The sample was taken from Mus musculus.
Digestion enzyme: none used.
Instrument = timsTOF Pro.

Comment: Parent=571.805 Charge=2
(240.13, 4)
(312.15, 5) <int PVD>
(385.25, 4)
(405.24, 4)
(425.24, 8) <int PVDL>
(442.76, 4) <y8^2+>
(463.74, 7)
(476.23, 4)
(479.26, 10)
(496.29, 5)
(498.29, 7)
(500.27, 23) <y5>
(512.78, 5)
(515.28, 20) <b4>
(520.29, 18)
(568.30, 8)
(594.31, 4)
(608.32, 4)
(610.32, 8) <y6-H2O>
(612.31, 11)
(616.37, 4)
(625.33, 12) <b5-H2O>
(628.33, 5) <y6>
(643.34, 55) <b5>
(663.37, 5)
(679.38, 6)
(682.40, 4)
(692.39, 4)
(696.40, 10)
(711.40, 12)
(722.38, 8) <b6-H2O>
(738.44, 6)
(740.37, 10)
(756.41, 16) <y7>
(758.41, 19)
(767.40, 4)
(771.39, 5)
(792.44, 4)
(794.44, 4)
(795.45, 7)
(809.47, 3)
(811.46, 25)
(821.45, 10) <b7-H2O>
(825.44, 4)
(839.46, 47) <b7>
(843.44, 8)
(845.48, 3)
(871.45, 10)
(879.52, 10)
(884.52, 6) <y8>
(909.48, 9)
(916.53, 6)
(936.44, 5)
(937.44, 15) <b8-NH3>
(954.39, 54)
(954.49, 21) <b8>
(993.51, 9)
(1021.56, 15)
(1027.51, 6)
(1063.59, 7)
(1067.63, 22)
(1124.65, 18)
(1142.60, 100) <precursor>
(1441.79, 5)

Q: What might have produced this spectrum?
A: [Acetyl]-SEKKQPVDLG, probability 0.99

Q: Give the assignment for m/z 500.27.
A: The peak at m/z 500.27 is assigned to y5, which represents the last 5 residues (PVDLG), charge 1+.

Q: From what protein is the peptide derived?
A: 26S proteasome complex subunit SEM1 (Sem1, P60897), residues 2 to 11.

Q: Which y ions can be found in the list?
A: y5, y6, y7 and y8.